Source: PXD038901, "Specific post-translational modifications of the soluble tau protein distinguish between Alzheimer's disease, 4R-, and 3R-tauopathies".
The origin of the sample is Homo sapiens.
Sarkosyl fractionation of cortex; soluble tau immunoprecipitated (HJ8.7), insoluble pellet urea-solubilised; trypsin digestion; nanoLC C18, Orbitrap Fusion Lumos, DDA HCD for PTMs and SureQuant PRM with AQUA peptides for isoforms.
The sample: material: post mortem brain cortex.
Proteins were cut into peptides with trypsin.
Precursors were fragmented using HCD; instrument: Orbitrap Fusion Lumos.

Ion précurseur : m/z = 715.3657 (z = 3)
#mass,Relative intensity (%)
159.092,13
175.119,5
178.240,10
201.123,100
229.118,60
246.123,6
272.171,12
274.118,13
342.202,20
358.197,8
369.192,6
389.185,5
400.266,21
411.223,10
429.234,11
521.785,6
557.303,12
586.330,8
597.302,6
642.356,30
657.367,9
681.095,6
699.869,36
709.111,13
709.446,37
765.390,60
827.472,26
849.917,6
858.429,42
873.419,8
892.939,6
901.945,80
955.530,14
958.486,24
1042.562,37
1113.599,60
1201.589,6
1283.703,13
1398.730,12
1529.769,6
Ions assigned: W immonium (159.092) | y1 (175.119) | a2 (201.123) | b2 (229.118) | int. SW-CO (246.123) | y2 (272.171) | int. SW (274.118) | b3 (342.202) | y3 (400.266) | b4-H2O (411.223) | b4 (429.234) | y10^2 (521.785) | y11^2 (557.303) | y5 (586.330) | b5-H2O (597.302) | y13^2 (642.356) | y6 (657.367) | y14^2 (699.869) | y15^2 (765.390) | y8 (827.472) | y16-NH3^2 (849.917) | y16^2 (858.429) | y17-H2O^2 (892.939) | y17^2 (901.945) | y9 (955.530) | y18^2 (958.486) | y10 (1042.562) | y11 (1113.599) | y13 (1283.703) | y14 (1398.730) | y15 (1529.769)
Sequence: DLLSWMDGIASQIGAADKPR
Conf.: 99%
Runners-up: n/a
Monoisotopic mass: 2143.0732 Da; Error: +1.0 ppm; Matched intensity: 89%; From protein: Spectrin beta chain, non-erythrocytic 4 (SPTBN4, Q9H254); Position in protein: 1953-1972; Species: Homo sapiens; Neutral mass: 2143.075 Da; Order not fixed by the main ion series: D1-L2, G8-I9, I13-G14, A16-D17